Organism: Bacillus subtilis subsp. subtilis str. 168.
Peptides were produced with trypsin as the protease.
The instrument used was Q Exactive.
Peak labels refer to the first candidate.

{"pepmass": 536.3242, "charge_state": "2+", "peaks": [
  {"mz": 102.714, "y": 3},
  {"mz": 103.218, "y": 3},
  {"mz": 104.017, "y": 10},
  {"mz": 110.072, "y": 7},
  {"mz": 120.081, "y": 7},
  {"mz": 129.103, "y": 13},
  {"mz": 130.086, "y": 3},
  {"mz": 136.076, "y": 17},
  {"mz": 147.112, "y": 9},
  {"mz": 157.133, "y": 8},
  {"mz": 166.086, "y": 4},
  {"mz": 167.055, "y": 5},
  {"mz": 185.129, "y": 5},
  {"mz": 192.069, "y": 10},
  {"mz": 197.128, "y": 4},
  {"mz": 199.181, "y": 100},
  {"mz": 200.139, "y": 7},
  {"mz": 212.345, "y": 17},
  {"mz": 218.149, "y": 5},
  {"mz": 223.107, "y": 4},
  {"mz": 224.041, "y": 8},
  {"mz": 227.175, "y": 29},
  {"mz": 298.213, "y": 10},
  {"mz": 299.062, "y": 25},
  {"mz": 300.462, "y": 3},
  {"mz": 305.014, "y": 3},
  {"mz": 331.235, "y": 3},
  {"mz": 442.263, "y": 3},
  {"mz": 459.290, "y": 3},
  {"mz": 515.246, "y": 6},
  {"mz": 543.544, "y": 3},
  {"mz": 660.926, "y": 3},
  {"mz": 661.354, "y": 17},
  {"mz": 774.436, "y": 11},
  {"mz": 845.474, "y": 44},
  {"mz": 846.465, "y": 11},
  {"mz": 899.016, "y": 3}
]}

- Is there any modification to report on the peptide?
  Nope.

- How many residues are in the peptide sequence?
  It contains 10 residues.

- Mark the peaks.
  147.112: y1 | 218.149: y2 | 331.235: y3 | 459.290: y4 | 661.354: y6 | 774.436: y7 | 845.474: y8 | 227.175: b2 | 298.213: b3 | 129.103: y1-H2O | 130.086: y1-NH3 | 200.139: y2-H2O | 442.263: y4-NH3 | 199.181: a2 | 157.133: int(IA-CO) | 185.129: int(IA)

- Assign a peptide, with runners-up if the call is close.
  LIALSDQLAK - 0.99

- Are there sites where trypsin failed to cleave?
  No.

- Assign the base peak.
  Peak m/z 199.181 -> a2: the first 2 residues (LI), charge 1+, minus CO.